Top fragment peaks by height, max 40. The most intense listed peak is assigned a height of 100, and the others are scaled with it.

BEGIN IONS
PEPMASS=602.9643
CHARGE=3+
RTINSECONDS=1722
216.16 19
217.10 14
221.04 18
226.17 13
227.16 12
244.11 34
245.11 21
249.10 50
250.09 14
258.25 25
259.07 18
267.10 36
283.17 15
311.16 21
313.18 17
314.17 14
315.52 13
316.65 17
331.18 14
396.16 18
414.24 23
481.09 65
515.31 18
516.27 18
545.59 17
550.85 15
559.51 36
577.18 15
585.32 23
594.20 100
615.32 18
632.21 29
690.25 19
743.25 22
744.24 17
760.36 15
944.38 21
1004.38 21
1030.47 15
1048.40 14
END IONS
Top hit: EHFYIIDEQNNTRK
Conf.: 0.99
PTMs: none; Molecular formula: C79H119N23O26; Cleavages seen: 7 of 13; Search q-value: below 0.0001; Species: Bacillus subtilis; Neutral mass: 1805.871 Da; Stretches of unproven order: E1-H2, D7-E8, N10-K14
Annotated peaks:
- b(2)-H2O, 249.10
- b(2), 267.10
- y(5)^2+, 316.65
- b(3)-H2O, 396.16
- b(3), 414.24
- b(8)-H2O^2+, 515.31
- y(9)^2+, 559.51
- b(4), 577.18
- y(5), 632.21
- b(5), 690.25
- y(6)-NH3, 743.25
- y(6), 760.36
- y(8), 1004.38

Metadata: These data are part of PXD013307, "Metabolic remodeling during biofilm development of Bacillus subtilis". Taxonomy: Bacillus subtilis subsp. subtilis NCIB 3610 = ATCC 6051 = DSM 10. The sample: strain: NCIB 3610; material: pellicle biofilm cells; time: 28 h. The peptides result from digestion with trypsin. Peptide fragmentation: HCD. Fragment m/z values are accurate only to about 0.5.